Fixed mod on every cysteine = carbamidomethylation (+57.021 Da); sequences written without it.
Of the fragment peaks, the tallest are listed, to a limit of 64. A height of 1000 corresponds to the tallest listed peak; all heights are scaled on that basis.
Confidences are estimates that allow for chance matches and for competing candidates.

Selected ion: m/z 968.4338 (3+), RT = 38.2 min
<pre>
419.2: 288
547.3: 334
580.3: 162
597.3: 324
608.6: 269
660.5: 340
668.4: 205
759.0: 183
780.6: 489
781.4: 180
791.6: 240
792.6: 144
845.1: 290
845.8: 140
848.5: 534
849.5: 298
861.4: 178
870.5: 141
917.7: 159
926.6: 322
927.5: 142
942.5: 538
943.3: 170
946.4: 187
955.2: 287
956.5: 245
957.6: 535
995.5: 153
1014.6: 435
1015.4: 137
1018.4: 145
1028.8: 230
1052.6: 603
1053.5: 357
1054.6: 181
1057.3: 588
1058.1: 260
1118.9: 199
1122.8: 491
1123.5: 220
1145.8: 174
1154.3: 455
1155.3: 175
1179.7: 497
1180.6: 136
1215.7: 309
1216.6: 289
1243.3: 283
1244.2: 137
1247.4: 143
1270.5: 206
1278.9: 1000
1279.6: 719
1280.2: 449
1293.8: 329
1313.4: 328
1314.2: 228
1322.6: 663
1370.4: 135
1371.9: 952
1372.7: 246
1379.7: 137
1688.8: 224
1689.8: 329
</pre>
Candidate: GQGPAWAN(deam)SLFEDNAEYGFGMLQASNK - low / GQGPAWANSLFEDN(deam)AEYGFGMLQASNK - very low
Fragment matches (first sequence): 419.2 = y4; 547.3 = y5; 580.3 = b6-NH3; 597.3 = b6; 608.6 = y11 2+; 660.5 = y6; 668.4 = b7; 780.6 = b15 2+; 791.6 = y7; 792.6 = y7 M+1; 845.1 = b16 2+; 848.5 = y8; 849.5 = y8 M+1; 870.5 = b9; 917.7 = b17-H2O 2+; 926.6 = b17 2+; 955.2 = b18 2+; 995.5 = y9; 1028.8 = b19 2+; 1052.6 = y10; 1053.5 = y10 M+1; 1057.3 = b20 2+; 1118.9 = y20 2+; 1122.8 = b21 2+; 1154.3 = y21 2+; 1215.7 = y11; 1216.6 = y11 M+1; 1243.3 = b23 2+; 1247.4 = y22 2+; 1278.9 = b24 2+; 1370.4 = b26-H2O 2+; 1688.8 = b16

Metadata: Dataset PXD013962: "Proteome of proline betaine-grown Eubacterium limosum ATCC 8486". Origin (species): Eubacterium limosum. Anaerobic cultures harvested at OD600 0.45; cryogrinding, RIPA and urea/thiourea lysis, TCA precipitation, trypsin digestion; 2D LC (high-pH C18, 8 fractions, then low-pH C18) on Orbitrap Fusion with CID/ETD ion-trap MS2. Sample conditions: strain: ATCC 8486; material: cells; medium: defined medium with 50 mM proline betaine; treatment: growth substrate proline betaine. Proteins were digested with trypsin. Mass spectrometer: Orbitrap Fusion. Low-resolution MS/MS; allow 0.5 m/z on fragment masses.